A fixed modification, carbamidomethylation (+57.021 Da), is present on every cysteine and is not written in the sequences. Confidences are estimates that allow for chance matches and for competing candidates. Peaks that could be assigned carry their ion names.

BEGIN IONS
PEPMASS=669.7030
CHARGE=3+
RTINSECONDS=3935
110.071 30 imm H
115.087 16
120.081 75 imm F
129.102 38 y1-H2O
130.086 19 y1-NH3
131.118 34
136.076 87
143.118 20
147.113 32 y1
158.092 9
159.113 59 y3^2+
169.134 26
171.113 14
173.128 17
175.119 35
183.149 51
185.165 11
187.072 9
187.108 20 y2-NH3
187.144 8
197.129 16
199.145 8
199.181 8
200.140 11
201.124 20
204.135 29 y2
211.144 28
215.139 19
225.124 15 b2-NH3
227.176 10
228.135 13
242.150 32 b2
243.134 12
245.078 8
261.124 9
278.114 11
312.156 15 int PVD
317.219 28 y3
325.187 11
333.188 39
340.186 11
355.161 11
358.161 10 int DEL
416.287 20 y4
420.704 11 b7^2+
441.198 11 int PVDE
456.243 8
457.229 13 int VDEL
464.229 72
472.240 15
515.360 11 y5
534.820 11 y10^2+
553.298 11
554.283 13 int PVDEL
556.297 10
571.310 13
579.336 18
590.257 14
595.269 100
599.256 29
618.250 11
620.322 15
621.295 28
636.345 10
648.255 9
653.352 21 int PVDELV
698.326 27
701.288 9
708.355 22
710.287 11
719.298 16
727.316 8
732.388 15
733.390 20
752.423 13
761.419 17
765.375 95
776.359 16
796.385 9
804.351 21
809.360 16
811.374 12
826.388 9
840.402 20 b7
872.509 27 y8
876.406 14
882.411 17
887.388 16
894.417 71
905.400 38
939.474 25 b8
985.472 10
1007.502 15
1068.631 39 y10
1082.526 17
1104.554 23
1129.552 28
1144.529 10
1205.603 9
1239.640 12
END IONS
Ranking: {"IQGFQHEVPVDELVVLGK": "99%"}
Modified residues: none
Precursor mass error: +1.7 ppm
Cleavages seen: 9 of 17
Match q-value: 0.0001
Taxon: Dehalobacter restrictus
Order not shown by the fragments: I1-Q2, G3-E7, P9-V10, D11-L13

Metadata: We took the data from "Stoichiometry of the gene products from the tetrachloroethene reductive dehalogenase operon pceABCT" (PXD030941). Derived from Dehalobacter restrictus. Cell-free extracts and soluble and membrane fractions from cultures grown on H2 with tetrachloroethene were analysed by discovery shotgun proteomics. These runs guided peptide selection for a targeted, heavy-peptide quantification. The protease here was trypsin. Spectra were acquired by HCD fragmentation; the instrument was Orbitrap Exploris 480.